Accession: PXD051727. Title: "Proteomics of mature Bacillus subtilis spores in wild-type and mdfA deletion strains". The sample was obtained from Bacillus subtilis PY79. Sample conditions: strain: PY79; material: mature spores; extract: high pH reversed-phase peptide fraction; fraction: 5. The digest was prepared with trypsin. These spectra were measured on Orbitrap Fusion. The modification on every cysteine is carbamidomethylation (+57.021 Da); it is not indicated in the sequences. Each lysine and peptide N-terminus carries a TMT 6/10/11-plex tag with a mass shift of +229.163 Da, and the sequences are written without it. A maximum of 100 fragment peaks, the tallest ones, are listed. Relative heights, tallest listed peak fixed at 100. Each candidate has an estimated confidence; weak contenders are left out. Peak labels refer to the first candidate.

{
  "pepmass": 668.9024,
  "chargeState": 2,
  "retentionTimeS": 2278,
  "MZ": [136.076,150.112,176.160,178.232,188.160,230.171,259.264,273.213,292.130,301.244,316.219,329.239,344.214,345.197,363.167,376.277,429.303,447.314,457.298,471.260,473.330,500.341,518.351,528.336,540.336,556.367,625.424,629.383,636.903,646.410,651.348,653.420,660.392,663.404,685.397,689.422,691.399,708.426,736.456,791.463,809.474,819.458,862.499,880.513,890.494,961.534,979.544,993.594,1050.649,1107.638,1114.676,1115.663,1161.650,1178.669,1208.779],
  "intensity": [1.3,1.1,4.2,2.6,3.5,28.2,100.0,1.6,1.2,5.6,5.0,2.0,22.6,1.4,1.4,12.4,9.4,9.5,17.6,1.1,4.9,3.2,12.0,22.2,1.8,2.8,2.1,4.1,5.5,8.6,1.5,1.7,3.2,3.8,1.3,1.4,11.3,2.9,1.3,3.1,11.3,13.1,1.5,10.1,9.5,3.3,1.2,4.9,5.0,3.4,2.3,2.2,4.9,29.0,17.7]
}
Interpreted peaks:
mz,ion
376.28,y1 +K
447.31,y2 +A
518.35,y3 +A
646.41,y4 +Q
809.47,y5 +Y
880.51,y6 +A
993.59,y7 +L
344.21,b1 +N
457.30,b2 +L
528.34,b3 +A
691.40,b4 +Y
819.46,b5 +Q
890.49,b6 +A
961.53,b7 +A
629.38,y4-NH3
316.22,a1
429.30,a2
500.34,a3
663.40,a4
791.46,a5
862.50,a6
660.39,precursor-NH3++
292.13,internal YQ
363.17,internal AYQ
136.08,immonium Y
230.17,tag ion
Putative peptide: NLAYQAAK (near certain)
Monoisotopic mass: 1335.7916 Da
Cleavages seen: 7 of 7
Protein: 4-diphosphocytidyl-2-C-methyl-D-erythritol kinase (ispE, P37550)
Location: 66-73
Protein's organism: Bacillus subtilis